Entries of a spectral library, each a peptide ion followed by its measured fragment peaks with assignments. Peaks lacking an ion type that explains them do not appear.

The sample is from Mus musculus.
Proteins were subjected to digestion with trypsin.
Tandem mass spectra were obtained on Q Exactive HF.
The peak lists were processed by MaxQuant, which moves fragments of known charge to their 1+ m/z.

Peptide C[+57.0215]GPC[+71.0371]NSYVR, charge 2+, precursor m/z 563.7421
909.424; 100 = y7
638.326; 57 = y5
175.119; 50 = y1
136.076; 36 = imm Y
133.043; 30 = a1
524.283; 27 = y4
812.372; 24 = y6
218.059; 14 = b2
274.187; 13 = y2
437.251; 8 = y3
966.449; 5 = y8
190.065; 5 = a2
483.727; 4 = y8^2
315.112; 4 = b3
Probability: 90%

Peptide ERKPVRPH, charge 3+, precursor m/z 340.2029
1018.594; 100 = p
110.072; 52 = imm H
102.056; 18 = a1
863.524; 18 = b7
303.181; 15 = y5^2
156.078; 14 = y1
889.552; 12 = y7
414.248; 11 = b3
409.232; 10 = y3
508.301; 9 = y4
766.471; 9 = b6
253.130; 9 = y2
269.125; 7 = b2-NH3
605.355; 5 = y5
235.120; 5 = y2-H2O
423.752; 3 = b7-NH3^2
286.152; 3 = b2
396.237; 3 = b3-H2O
397.220; 2 = b3-NH3
112.088; 2 = imm R-NH3
Probability: 99%